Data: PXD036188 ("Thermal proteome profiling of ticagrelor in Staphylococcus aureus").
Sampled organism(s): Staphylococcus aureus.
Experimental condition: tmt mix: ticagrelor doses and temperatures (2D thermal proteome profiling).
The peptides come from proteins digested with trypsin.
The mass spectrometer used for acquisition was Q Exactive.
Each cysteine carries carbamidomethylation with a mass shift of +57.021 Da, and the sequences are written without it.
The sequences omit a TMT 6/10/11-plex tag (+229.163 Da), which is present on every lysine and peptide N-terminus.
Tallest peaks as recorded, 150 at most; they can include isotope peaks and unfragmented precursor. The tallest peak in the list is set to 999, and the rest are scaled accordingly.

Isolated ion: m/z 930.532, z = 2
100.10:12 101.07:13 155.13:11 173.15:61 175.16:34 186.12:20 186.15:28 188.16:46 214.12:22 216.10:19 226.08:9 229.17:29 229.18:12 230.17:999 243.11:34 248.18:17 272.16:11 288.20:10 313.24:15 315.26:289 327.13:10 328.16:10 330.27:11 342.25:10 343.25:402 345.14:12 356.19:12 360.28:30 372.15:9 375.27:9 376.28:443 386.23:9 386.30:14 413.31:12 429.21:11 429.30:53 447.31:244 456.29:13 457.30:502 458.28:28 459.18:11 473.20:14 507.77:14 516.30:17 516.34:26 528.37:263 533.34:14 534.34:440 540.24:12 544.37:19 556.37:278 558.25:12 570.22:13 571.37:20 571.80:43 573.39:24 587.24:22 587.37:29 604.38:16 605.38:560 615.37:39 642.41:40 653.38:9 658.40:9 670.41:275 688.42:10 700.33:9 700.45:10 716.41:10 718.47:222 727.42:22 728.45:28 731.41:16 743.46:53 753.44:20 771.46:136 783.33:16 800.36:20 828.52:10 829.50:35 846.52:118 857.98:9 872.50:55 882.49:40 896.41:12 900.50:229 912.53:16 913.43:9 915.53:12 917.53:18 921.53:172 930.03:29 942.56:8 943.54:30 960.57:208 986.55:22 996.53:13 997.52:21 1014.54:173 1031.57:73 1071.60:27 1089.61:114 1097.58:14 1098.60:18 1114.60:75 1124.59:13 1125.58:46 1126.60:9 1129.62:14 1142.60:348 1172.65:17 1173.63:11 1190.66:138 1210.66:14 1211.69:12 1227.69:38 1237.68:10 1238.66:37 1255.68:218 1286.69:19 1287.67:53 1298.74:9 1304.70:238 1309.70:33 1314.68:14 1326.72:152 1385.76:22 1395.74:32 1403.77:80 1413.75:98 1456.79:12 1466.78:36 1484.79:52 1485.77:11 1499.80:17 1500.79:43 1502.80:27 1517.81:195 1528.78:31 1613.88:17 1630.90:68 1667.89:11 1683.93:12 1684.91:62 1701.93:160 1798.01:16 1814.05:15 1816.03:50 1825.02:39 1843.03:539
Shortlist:
1. INVNTENQIASAK | 99%
Modifications: only the fixed ones; Elemental formula: C74[13C]8H140N20[15N]2O26; Calculated monoisotopic mass: 1859.0518 Da; Intensity explained: 80%; Bonds covered: 12 of 12; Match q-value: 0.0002; Protein match: Fructose-bisphosphate aldolase (fba, P67477); Observed mass: 1859.049 Da; Order taken from the database: none
Peak assignments: [(376.28, "y1"), (447.31, "y2"), (534.34, "y3"), (605.38, "y4"), (718.47, "y5"), (846.52, "y6"), (960.57, "y7"), (1089.61, "y8"), (1190.66, "y9"), (1304.70, "y10"), (1403.77, "y11"), (1517.81, "y12"), (343.25, "b1"), (457.30, "b2"), (556.37, "b3"), (670.41, "b4"), (771.46, "b5"), (900.50, "b6"), (1014.54, "b7"), (1142.60, "b8"), (1255.68, "b9"), (1326.72, "b10"), (1413.75, "b11"), (1484.79, "b12"), (516.34, "y3-H2O"), (587.37, "y4-H2O"), (700.45, "y5-H2O"), (829.50, "y6-NH3"), (942.56, "y7-H2O"), (943.54, "y7-NH3"), (1071.60, "y8-H2O"), (1172.65, "y9-H2O"), (1173.63, "y9-NH3"), (1286.69, "y10-H2O"), (1287.67, "y10-NH3"), (1385.76, "y11-H2O"), (1499.80, "y12-H2O"), (1500.79, "y12-NH3"), (653.38, "b4-NH3"), (753.44, "b5-H2O"), (882.49, "b6-H2O"), (996.53, "b7-H2O"), (997.52, "b7-NH3"), (1124.59, "b8-H2O"), (1125.58, "b8-NH3"), (1237.68, "b9-H2O"), (1238.66, "b9-NH3"), (1309.70, "b10-NH3"), (1395.74, "b11-H2O"), (1466.78, "b12-H2O"), (315.26, "a1"), (429.30, "a2"), (528.37, "a3"), (642.41, "a4"), (743.46, "a5"), (872.50, "a6"), (986.55, "a7"), (1114.60, "a8"), (1227.69, "a9"), (1456.79, "a12"), (921.53, "prec-H2O++"), (186.12, "int(NV-CO)"), (214.12, "int(NV)"), (216.10, "int(NT)"), (243.11, "int(NQ)"), (272.16, "int(IAS)"), (327.13, "int(NTE-H2O)"), (328.16, "int(NVN)"), (345.14, "int(NTE)"), (356.19, "int(NQI)"), (372.15, "int(ENQ)"), (429.21, "int(NVNT)"), (459.18, "int(NTEN)"), (473.20, "int(TENQ)"), (101.07, "Q immonium"), (230.17, "tag ion")]